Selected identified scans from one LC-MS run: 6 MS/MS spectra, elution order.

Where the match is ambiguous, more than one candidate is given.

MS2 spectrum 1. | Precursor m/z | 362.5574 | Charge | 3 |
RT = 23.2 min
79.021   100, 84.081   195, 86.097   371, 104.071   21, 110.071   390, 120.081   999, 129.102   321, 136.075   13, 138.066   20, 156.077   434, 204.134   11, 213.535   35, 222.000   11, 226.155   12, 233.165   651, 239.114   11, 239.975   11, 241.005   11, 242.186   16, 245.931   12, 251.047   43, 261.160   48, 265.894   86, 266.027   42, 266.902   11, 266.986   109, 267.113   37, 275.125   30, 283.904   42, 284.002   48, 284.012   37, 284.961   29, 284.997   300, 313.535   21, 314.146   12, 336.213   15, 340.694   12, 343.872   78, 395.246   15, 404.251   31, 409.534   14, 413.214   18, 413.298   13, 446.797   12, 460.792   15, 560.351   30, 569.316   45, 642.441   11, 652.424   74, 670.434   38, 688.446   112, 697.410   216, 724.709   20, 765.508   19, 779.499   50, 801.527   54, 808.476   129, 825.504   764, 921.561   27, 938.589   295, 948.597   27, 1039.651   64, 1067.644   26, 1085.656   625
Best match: FIKKRVGTH
Confidence: confident
Also possible: n/a
Formula: C50H84N16O11
Calculated mass: 1084.6505 Da
Error: -0.2 ppm
Share of listed intensity explained: 72%
Source protein: Large ribosomal subunit protein eL36 (RPL36, Q9Y3U8)
Species: Homo sapiens
Neutral mass: 1084.650 Da
Explained peaks:
79.021   100 unknown, 84.081   195 immonium K-NH3, 86.097   371 immonium L/I, 104.071   21 unknown, 110.071   390 immonium H, 120.081   999 immonium F, 129.102   321 unknown, 136.075   13 unknown, 138.066   20 y1-H2O+, 156.077   434 y1+, 204.134   11 unknown, 213.535   35 unknown, 222.000   11 unknown, 226.155   12 unknown, 233.165   651 a2+, 239.114   11 y2-H2O+, 239.975   11 unknown, 241.005   11 unknown, 242.186   16 internal IK, 245.931   12 unknown, 251.047   43 unknown, 261.160   48 b2+, 265.894   86 unknown, 266.027   42 unknown, 266.902   11 unknown, 266.986   109 unknown, 267.113   37 unknown, 275.125   30 unknown, 283.904   42 unknown, 284.002   48 unknown, 284.012   37 unknown, 284.961   29 unknown, 284.997   300 unknown, 313.535   21 y8+++, 314.146   12 y3+, 336.213   15 unknown, 340.694   12 y6-NH3++, 343.872   78 unknown, 395.246   15 unknown, 404.251   31 y7-H2O++, 409.534   14 unknown, 413.214   18 y4+, 413.298   13 internal KKR, 446.797   12 unknown, 460.792   15 y8-H2O++, 560.351   30 unknown, 569.316   45 y5+, 642.441   11 unknown, 652.424   74 unknown, 670.434   38 unknown, 688.446   112 unknown, 697.410   216 y6+, 724.709   20 unknown, 765.508   19 unknown, 779.499   50 unknown, 801.527   54 unknown, 808.476   129 y7-NH3+, 825.504   764 y7+, 921.561   27 y8-NH3+, 938.589   295 y8+, 948.597   27 unknown, 1039.651   64 unknown, 1067.644   26 unknown, 1085.656   625 p+

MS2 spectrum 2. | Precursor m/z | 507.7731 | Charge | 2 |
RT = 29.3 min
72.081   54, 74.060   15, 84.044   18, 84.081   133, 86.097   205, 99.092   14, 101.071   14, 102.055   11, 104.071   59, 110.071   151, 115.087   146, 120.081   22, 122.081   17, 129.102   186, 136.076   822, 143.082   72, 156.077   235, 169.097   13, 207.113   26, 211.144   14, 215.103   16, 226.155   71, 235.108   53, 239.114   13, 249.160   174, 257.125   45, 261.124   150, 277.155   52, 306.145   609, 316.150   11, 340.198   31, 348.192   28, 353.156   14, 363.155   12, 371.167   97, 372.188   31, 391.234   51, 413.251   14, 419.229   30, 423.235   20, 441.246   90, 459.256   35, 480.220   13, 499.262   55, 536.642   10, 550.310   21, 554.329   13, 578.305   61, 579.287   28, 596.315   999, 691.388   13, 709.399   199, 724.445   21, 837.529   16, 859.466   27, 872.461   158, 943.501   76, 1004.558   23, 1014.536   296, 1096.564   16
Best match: AAYLPKNTH
Confidence: confident
Also possible: n/a
Formula: C46H71N13O13
Calculated mass: 1013.5294 Da
Error: +2.2 ppm
Share of listed intensity explained: 86%
Source protein: DNA mismatch repair protein Mlh1 (MLH1, P40692)
Species: Homo sapiens
Neutral mass: 1013.532 Da
Explained peaks:
72.081   54 unknown, 74.060   15 immonium T, 84.044   18 unknown, 84.081   133 immonium K-NH3, 86.097   205 immonium L/I, 99.092   14 unknown, 101.071   14 unknown, 102.055   11 unknown, 104.071   59 unknown, 110.071   151 immonium H, 115.087   146 a2+, 120.081   22 unknown, 122.081   17 unknown, 129.102   186 unknown, 136.076   822 immonium Y, 143.082   72 b2+, 156.077   235 y1+, 169.097   13 unknown, 207.113   26 internal AY-CO, 211.144   14 internal LP, 215.103   16 unknown, 226.155   71 internal PK, 235.108   53 internal AY, 239.114   13 y2-H2O+, 249.160   174 internal YL-CO, 257.125   45 y2+, 261.124   150 unknown, 277.155   52 internal YL, 306.145   609 b3+, 316.150   11 unknown, 340.198   31 internal PKN, 348.192   28 internal AYL, 353.156   14 y3-H2O+, 363.155   12 unknown, 371.167   97 y3+, 372.188   31 unknown, 391.234   51 a4+, 413.251   14 unknown, 419.229   30 b4+, 423.235   20 unknown, 441.246   90 internal PKNT, 459.256   35 unknown, 480.220   13 unknown, 499.262   55 y4+, 536.642   10 unknown, 550.310   21 unknown, 554.329   13 unknown, 578.305   61 y5-H2O+, 579.287   28 y5-NH3+, 596.315   999 y5+, 691.388   13 y6-H2O+, 709.399   199 y6+, 724.445   21 unknown, 837.529   16 unknown, 859.466   27 b8+, 872.461   158 y7+, 943.501   76 y8+, 1004.558   23 unknown, 1014.536   296 p+, 1096.564   16 unknown

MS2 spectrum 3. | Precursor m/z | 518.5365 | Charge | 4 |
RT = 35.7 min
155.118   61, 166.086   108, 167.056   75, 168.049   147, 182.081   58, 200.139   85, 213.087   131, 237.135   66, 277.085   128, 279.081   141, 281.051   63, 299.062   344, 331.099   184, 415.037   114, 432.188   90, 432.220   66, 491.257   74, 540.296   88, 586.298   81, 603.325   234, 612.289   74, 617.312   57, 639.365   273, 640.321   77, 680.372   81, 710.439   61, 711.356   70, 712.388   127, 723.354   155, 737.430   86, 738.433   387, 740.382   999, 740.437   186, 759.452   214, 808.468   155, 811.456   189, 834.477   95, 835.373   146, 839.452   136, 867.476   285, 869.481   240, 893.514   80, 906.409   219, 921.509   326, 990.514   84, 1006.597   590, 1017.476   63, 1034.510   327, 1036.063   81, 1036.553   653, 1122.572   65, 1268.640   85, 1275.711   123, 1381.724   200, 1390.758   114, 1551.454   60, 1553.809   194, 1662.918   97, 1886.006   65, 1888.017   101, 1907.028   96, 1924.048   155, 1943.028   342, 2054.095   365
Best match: KGFGYKNSKFHRVIKDF
Confidence: fairly confident
Also possible: n/a
Formula: C98H147N27O23
Calculated mass: 2070.1163 Da
Error: +0.3 ppm
Share of listed intensity explained: 10%
Source protein: Peptidyl-prolyl cis-trans isomerase B (PPIB, P23284)
Species: Homo sapiens
Neutral mass: 2070.117 Da
Explained peaks:
155.118   61 unknown, 166.086   108 y1+, 167.056   75 unknown, 168.049   147 unknown, 182.081   58 unknown, 200.139   85 unknown, 213.087   131 unknown, 237.135   66 unknown, 277.085   128 unknown, 279.081   141 unknown, 281.051   63 unknown, 299.062   344 unknown, 331.099   184 unknown, 415.037   114 unknown, 432.188   90 unknown, 432.220   66 unknown, 491.257   74 unknown, 540.296   88 unknown, 586.298   81 unknown, 603.325   234 unknown, 612.289   74 unknown, 617.312   57 unknown, 639.365   273 unknown, 640.321   77 unknown, 680.372   81 unknown, 710.439   61 unknown, 711.356   70 unknown, 712.388   127 unknown, 723.354   155 unknown, 737.430   86 unknown, 738.433   387 unknown, 740.382   999 unknown, 740.437   186 unknown, 759.452   214 y6-H2O+, 808.468   155 unknown, 811.456   189 unknown, 834.477   95 unknown, 835.373   146 unknown, 839.452   136 unknown, 867.476   285 unknown, 869.481   240 unknown, 893.514   80 unknown, 906.409   219 unknown, 921.509   326 unknown, 990.514   84 unknown, 1006.597   590 unknown, 1017.476   63 unknown, 1034.510   327 unknown, 1036.063   81 p++, 1036.553   653 unknown, 1122.572   65 unknown, 1268.640   85 unknown, 1275.711   123 unknown, 1381.724   200 unknown, 1390.758   114 y11+, 1551.454   60 unknown, 1553.809   194 unknown, 1662.918   97 b14+, 1886.006   65 y15+, 1888.017   101 b16-H2O+, 1907.028   96 unknown, 1924.048   155 unknown, 1943.028   342 y16+, 2054.095   365 unknown

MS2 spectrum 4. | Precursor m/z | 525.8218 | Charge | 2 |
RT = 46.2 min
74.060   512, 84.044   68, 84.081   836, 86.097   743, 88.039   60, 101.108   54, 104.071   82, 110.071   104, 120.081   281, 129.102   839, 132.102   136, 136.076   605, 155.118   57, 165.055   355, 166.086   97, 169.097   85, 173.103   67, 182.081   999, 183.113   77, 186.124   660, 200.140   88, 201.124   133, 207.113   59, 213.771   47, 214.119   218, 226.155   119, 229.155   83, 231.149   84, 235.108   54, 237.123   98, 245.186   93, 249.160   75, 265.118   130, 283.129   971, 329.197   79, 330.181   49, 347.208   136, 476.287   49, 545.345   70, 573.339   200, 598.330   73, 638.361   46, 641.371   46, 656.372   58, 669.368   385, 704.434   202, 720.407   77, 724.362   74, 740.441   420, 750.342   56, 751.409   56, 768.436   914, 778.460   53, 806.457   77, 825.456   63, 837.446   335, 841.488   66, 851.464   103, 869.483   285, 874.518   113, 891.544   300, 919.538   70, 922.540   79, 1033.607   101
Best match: KAFPKAYLL
Confidence: confident
Also possible: n/a
Formula: C53H83N11O11
Calculated mass: 1049.6274 Da
Error: +1.6 ppm
Share of listed intensity explained: 33%
Source protein: Transcription factor E4F1 (E4F1, Q66K89)
Species: Homo sapiens
Neutral mass: 1049.629 Da
Explained peaks:
74.060   512 unknown, 84.044   68 unknown, 84.081   836 immonium K-NH3, 86.097   743 immonium L/I, 88.039   60 unknown, 101.108   54 a1+, 104.071   82 unknown, 110.071   104 unknown, 120.081   281 immonium F, 129.102   839 unknown, 132.102   136 y1+, 136.076   605 immonium Y, 155.118   57 unknown, 165.055   355 unknown, 166.086   97 unknown, 169.097   85 unknown, 173.103   67 unknown, 182.081   999 unknown, 183.113   77 b2-NH3+, 186.124   660 unknown, 200.140   88 b2+, 201.124   133 unknown, 207.113   59 unknown, 213.771   47 unknown, 214.119   218 b4-NH3++, 226.155   119 unknown, 229.155   83 unknown, 231.149   84 unknown, 235.108   54 unknown, 237.123   98 unknown, 245.186   93 y2+, 249.160   75 unknown, 265.118   130 unknown, 283.129   971 unknown, 329.197   79 b3-H2O+, 330.181   49 b3-NH3+, 347.208   136 b3+, 476.287   49 internal KAYL, 545.345   70 unknown, 573.339   200 internal PKAYL, 598.330   73 unknown, 638.361   46 unknown, 641.371   46 unknown, 656.372   58 unknown, 669.368   385 unknown, 704.434   202 y6+, 720.407   77 unknown, 724.362   74 unknown, 740.441   420 unknown, 750.342   56 unknown, 751.409   56 unknown, 768.436   914 unknown, 778.460   53 a7+, 806.457   77 b7+, 825.456   63 unknown, 837.446   335 unknown, 841.488   66 unknown, 851.464   103 unknown, 869.483   285 unknown, 874.518   113 unknown, 891.544   300 a8+, 919.538   70 b8+, 922.540   79 y8+, 1033.607   101 unknown
Probably mixed in: NVIRDAVTY (2+, m/z 525.78): 182.081 -> y1+ | 283.129 -> y2+ | 598.330 -> b5+ | 669.368 -> b6+ | 724.362 -> y6+ | 768.436 -> b7+ | 837.446 -> y7+ | 869.483 -> b8+

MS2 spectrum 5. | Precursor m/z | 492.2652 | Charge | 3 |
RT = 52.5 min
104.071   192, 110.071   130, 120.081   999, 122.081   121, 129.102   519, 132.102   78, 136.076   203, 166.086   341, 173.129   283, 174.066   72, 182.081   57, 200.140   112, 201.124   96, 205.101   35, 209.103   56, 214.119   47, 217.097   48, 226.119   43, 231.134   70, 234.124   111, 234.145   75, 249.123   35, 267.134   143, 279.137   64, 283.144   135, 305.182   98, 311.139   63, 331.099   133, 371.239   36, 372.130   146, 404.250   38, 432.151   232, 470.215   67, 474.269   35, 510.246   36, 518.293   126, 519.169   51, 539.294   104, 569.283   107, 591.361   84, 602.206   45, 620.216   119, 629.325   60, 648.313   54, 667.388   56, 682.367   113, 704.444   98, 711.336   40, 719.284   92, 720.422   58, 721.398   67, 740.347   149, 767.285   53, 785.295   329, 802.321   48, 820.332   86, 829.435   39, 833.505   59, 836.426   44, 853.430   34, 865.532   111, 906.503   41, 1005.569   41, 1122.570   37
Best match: NFAHVIFQNVAKS
Confidence: confident
Also possible: n/a
Formula: C68H103N19O18
Calculated mass: 1473.7728 Da
Error: +0.6 ppm
Share of listed intensity explained: 28%
Source protein: Tax1-binding protein 1 (TAX1BP1, Q86VP1)
Species: Homo sapiens
Neutral mass: 1473.774 Da
Explained peaks:
104.071   192 unknown, 110.071   130 immonium H, 120.081   999 immonium F, 122.081   121 unknown, 129.102   519 unknown, 132.102   78 unknown, 136.076   203 unknown, 166.086   341 unknown, 173.129   283 unknown, 174.066   72 unknown, 182.081   57 unknown, 200.140   112 unknown, 201.124   96 unknown, 205.101   35 unknown, 209.103   56 unknown, 214.119   47 unknown, 217.097   48 unknown, 226.119   43 unknown, 231.134   70 unknown, 234.124   111 a2+, 234.145   75 y2+, 249.123   35 unknown, 267.134   143 unknown, 279.137   64 unknown, 283.144   135 unknown, 305.182   98 y3+, 311.139   63 unknown, 331.099   133 unknown, 371.239   36 unknown, 372.130   146 unknown, 404.250   38 y4+, 432.151   232 unknown, 470.215   67 b4+, 474.269   35 unknown, 510.246   36 unknown, 518.293   126 y5+, 519.169   51 unknown, 539.294   104 unknown, 569.283   107 b5+, 591.361   84 unknown, 602.206   45 unknown, 620.216   119 unknown, 629.325   60 y6-NH3+, 648.313   54 unknown, 667.388   56 unknown, 682.367   113 b6+, 704.444   98 unknown, 711.336   40 unknown, 719.284   92 unknown, 720.422   58 unknown, 721.398   67 unknown, 740.347   149 unknown, 767.285   53 unknown, 785.295   329 unknown, 802.321   48 unknown, 820.332   86 unknown, 829.435   39 b7+, 833.505   59 unknown, 836.426   44 unknown, 853.430   34 unknown, 865.532   111 unknown, 906.503   41 y8+, 1005.569   41 y9+, 1122.570   37 unknown

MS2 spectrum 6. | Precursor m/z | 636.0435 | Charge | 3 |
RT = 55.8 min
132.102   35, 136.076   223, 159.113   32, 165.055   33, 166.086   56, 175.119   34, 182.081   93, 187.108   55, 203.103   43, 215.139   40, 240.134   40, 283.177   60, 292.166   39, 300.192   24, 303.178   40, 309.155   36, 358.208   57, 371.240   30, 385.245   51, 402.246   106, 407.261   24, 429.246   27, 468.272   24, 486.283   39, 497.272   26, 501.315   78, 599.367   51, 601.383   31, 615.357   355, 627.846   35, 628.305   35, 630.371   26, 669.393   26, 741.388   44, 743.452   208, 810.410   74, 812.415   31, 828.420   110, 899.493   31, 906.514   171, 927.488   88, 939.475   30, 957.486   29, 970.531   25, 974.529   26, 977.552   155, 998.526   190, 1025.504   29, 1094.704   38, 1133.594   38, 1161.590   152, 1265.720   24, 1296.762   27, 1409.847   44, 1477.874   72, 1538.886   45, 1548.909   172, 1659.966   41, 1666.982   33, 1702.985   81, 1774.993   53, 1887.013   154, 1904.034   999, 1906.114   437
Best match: [-17.0265]-QKKELSDIALRIVAPGKG
Confidence: fairly confident
Also possible: n/a
Formula: C85H148N24O25
Calculated mass: 1905.1047 Da
Error: +2.1 ppm
Share of listed intensity explained: 22%
Source protein: Fructose-bisphosphate aldolase C (ALDOC, P09972)
Species: Homo sapiens
Neutral mass: 1905.109 Da
Explained peaks:
132.102   35 unknown, 136.076   223 unknown, 159.113   32 unknown, 165.055   33 unknown, 166.086   56 unknown, 175.119   34 unknown, 182.081   93 unknown, 187.108   55 y2-NH3+, 203.103   43 unknown, 215.139   40 unknown, 240.134   40 b2+, 283.177   60 unknown, 292.166   39 unknown, 300.192   24 unknown, 303.178   40 unknown, 309.155   36 unknown, 358.208   57 y4+, 371.240   30 unknown, 385.245   51 unknown, 402.246   106 unknown, 407.261   24 unknown, 429.246   27 y5+, 468.272   24 unknown, 486.283   39 unknown, 497.272   26 b4+, 501.315   78 unknown, 599.367   51 unknown, 601.383   31 unknown, 615.357   355 unknown, 627.846   35 unknown, 628.305   35 unknown, 630.371   26 p-NH3+++, 669.393   26 unknown, 741.388   44 unknown, 743.452   208 unknown, 810.410   74 unknown, 812.415   31 b7+, 828.420   110 unknown, 899.493   31 unknown, 906.514   171 unknown, 927.488   88 unknown, 939.475   30 unknown, 957.486   29 unknown, 970.531   25 unknown, 974.529   26 unknown, 977.552   155 unknown, 998.526   190 unknown, 1025.504   29 unknown, 1094.704   38 y11+, 1133.594   38 unknown, 1161.590   152 unknown, 1265.720   24 b11+, 1296.762   27 y13+, 1409.847   44 y14+, 1477.874   72 b13+, 1538.886   45 y15+, 1548.909   172 b14+, 1659.966   41 unknown, 1666.982   33 y16+, 1702.985   81 b16+, 1774.993   53 unknown, 1887.013   154 unknown, 1904.034   999 unknown, 1906.114   437 p+
Probably mixed in: EDRNLLSVAYKNVVGAR (3+, m/z 635.35): 175.119 -> y1+ | 303.178 -> y3+ | 402.246 -> y4+ | 501.315 -> y5+ | 615.357 -> y6+ | 628.305 -> b5+ | 741.388 -> b6+ | 743.452 -> y7+ | 828.420 -> b7+ | 906.514 -> y8+ | 927.488 -> b8+ | 977.552 -> y9+ | 998.526 -> b9+ | 1161.590 -> b10+ | 1659.966 -> y15+ | 1774.993 -> y16+

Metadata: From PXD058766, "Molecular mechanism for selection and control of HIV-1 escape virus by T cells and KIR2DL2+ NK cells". Organisms in this study: Homo sapiens and Human immunodeficiency virus 1. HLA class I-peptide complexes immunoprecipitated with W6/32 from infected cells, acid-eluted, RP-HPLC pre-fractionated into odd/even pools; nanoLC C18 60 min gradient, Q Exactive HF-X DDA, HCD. Digestion: none; peptides measured without protease treatment.